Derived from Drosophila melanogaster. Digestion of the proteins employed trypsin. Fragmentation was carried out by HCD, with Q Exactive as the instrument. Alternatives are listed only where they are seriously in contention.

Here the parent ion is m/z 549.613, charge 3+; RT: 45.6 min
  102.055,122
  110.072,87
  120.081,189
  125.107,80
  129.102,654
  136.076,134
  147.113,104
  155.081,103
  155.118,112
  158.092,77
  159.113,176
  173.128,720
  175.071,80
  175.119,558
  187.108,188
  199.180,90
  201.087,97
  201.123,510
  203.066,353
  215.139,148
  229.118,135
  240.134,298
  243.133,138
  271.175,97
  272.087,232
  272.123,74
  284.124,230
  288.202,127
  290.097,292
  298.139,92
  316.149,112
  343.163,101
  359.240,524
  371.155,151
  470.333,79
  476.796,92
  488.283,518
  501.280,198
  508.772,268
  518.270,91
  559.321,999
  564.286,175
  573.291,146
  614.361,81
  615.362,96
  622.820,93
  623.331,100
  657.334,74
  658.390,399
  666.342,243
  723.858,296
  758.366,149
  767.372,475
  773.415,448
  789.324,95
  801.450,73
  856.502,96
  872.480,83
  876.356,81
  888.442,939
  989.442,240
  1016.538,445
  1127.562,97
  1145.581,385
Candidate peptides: {"LSDSVEKDDVAEALR": 0.99}
Molecular formula: C68H115N19O28
Monoisotopic mass: 1645.8159 Da
Protein: DNA replication licensing factor Mcm7 (Mcm7, Q9XYU0)
Protein positions: 621-635
Species: Drosophila melanogaster
Precursor neutral mass: 1645.817 Da
Matched peaks: 102.055 is Imm-E; 158.092 is y1-17; 159.113 is internal SV-28; 173.128 is a2; 175.071 is internal SD-28; 175.119 is y1; 187.108 is internal SV; 201.087 is internal AE; 201.123 is b2; 203.066 is internal SD; 229.118 is internal VE; 271.175 is y2-17; 272.087 is internal SDS-18; 272.123 is internal AEA; 288.202 is y2; 290.097 is internal SDS; 298.139 is b3-18; 316.149 is b3; 359.240 is y3; 488.283 is y4; 508.772 is y9^2+; 559.321 is y5; 564.286 is y10-18^2+; 573.291 is y10^2+; 622.820 is y11^2+; 657.334 is y12-18^2+; 658.390 is y6; 666.342 is y12^2+; 723.858 is y13^2+; 758.366 is y14-18^2+; 767.372 is y14^2+; 773.415 is y7; 888.442 is y8; 989.442 is b9; 1016.538 is y9; 1127.562 is y10-18; 1145.581 is y10